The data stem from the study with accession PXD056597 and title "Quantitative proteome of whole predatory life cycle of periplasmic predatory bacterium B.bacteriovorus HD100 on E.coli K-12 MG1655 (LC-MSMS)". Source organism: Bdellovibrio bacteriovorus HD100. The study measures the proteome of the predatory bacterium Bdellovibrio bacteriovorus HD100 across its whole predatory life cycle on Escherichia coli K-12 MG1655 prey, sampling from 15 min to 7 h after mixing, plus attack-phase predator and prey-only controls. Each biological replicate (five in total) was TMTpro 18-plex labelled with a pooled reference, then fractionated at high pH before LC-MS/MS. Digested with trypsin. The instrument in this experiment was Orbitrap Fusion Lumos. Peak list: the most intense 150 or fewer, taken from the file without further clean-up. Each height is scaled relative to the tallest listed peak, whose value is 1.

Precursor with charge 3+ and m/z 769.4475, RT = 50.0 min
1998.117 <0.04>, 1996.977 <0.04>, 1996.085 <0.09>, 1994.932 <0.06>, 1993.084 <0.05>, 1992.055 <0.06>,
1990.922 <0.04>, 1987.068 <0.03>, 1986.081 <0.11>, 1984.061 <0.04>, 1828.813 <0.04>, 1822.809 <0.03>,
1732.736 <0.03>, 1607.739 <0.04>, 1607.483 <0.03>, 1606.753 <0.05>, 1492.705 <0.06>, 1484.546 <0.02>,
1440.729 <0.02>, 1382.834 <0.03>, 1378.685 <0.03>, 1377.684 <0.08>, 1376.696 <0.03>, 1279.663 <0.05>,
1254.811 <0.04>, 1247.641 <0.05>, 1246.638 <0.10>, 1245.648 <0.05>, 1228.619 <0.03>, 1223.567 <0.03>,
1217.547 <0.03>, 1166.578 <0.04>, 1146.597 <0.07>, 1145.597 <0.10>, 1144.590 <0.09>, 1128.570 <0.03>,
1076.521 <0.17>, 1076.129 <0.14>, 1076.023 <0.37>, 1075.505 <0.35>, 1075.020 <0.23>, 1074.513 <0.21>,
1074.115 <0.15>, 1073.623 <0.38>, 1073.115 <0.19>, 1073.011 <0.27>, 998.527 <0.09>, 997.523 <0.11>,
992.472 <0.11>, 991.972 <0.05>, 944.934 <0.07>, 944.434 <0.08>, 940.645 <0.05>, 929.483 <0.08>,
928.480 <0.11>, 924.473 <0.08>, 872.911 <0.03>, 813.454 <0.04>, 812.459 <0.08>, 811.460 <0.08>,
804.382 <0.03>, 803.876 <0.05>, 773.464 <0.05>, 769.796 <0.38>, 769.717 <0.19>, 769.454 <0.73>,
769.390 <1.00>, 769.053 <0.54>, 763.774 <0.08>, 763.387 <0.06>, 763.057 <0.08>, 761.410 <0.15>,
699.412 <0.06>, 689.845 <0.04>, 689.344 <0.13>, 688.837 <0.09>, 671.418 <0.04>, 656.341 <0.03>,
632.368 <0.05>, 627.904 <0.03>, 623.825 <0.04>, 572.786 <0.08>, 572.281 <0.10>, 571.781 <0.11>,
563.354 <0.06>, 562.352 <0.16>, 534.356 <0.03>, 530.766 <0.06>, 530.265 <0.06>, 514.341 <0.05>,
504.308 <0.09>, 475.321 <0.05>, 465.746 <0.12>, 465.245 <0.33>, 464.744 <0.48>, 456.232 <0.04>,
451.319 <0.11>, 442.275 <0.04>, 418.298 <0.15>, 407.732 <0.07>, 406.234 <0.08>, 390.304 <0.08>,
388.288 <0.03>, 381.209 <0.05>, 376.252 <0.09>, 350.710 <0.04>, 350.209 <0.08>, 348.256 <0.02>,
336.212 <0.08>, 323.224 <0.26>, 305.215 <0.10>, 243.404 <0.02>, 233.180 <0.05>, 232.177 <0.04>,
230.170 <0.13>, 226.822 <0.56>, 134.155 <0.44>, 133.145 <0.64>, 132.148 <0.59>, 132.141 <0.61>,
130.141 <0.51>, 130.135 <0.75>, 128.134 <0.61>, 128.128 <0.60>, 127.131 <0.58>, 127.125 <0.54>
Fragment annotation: 130.135: reporter | 133.145: reporter | 128.134: reporter | 132.141: reporter | 128.128: reporter | 132.148: reporter | 127.131: reporter | 127.125: reporter | 130.141: reporter | 134.155: reporter | 761.410: b4 | 451.319: y1 | 305.215: whole tag | 504.308: b2 | 376.252: b1 | 763.774: precursor-NH3^3 | 924.473: b5 | 632.368: b3 | 940.645: y3 | 773.464: y8^2 | 1279.663: b8 | 514.341: y4^2 | 1166.578: b7 | 1254.811: y6 | 627.904: y6^2 | 348.256: a1
Best hit: [+304.2071]-AQQEYQNLSGK[+304.2071]K[+304.2071], probability 0.90
Modifications: a TMTpro tag on the N-terminus, a TMTpro tag on K11 and a TMTpro tag on K12; Calculated mass: 2305.3212 Da; Precursor mass error: -0.2 ppm; Backbone bonds with an ion: 10 of 11; Protein match: Hydroxymethylbilane synthase (hemC, Q6MHU0); Measured neutral mass: 2305.321 Da